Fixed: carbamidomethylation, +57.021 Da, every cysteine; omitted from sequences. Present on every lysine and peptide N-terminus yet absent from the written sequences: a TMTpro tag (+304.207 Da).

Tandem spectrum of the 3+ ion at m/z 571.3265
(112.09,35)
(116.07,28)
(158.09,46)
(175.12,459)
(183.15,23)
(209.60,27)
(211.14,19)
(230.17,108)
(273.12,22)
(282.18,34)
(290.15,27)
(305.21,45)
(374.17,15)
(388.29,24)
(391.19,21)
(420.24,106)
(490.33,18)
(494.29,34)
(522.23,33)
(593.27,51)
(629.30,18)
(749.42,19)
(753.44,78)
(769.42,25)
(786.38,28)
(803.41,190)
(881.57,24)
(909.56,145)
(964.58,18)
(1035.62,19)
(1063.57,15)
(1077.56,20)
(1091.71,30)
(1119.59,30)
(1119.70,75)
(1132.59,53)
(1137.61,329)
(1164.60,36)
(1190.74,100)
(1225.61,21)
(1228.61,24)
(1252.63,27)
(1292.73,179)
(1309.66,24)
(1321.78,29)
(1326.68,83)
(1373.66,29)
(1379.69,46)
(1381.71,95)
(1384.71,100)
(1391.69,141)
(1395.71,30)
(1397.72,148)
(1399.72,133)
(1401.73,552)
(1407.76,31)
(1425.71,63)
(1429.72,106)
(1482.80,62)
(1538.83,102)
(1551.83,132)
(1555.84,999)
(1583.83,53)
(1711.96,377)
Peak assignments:
ion	m/z
Imm-R-NH3	112.09
y1-NH3	158.09
y1	175.12
y2-NH3	273.12
int(PLA)	282.18
y2	290.15
intact tag	305.21
y3-NH3	374.17
y3	391.19
b1	420.24
y4	522.23
y5	593.27
int(PLAMTD)	629.30
b9 2+	769.42
y7-NH3	786.38
y7	803.41
a3	881.57
b3	909.56
a5	1091.71
b5	1119.70
b6	1190.74
y9	1292.73
b7	1321.78
parent	1711.96
Candidate: DGKPLAMTDR [0.99]
Elemental formula: C61[13C]14H128N16[15N]4O22S | Calculated monoisotopic mass: 1710.9584 Da | Cleavages seen: 7 of 9 | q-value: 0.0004 | Observed mass: 1710.958 Da

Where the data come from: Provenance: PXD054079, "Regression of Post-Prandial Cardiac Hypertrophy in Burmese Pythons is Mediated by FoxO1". The sample under study is from Python bivittatus. Sample details: material: heart ventricle tissue; mixed: pooled feeding timepoints (TMT multiplex). The digestion used trypsin. Mass spectrometer: Q Exactive HF-X. Where isotope peaks gave a fragment's charge, it was converted to its singly charged m/z.